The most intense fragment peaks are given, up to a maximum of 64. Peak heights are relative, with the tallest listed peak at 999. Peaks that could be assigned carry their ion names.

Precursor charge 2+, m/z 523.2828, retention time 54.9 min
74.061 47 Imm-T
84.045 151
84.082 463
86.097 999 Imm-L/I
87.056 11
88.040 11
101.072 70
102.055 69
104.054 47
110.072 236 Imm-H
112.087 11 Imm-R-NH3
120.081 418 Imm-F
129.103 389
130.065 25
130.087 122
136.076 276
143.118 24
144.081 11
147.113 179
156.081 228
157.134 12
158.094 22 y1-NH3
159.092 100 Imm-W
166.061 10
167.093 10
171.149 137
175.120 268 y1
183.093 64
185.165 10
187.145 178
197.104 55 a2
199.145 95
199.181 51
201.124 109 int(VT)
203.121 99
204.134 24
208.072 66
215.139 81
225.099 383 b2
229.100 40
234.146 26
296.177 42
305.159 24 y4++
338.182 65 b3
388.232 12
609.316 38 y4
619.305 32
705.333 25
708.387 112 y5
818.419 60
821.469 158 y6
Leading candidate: SHLVTWFR (98%)
PTMs: none; Formula: C50H72N14O11; Monoisotopic mass: 1044.5505 Da; Precursor error: +0.5 ppm; Cleavages seen: 4 of 7; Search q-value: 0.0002; Order not fixed by the main ion series: S1-H2, T5-F7

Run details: The sample derives from Arabidopsis thaliana. The sample: strain: Col-0; material: roots; treatment: naphthyl acetic acid; dose: 5 µM; time: 3 days after treatment (17 days growth); medium: 0.3x Murashige and Skoog, 1% sucrose, liquid; extract: anti-GFP co-immunoprecipitation of crosslinked microsomes. enzyme=trypsin. The peptides were measured on Q Exactive.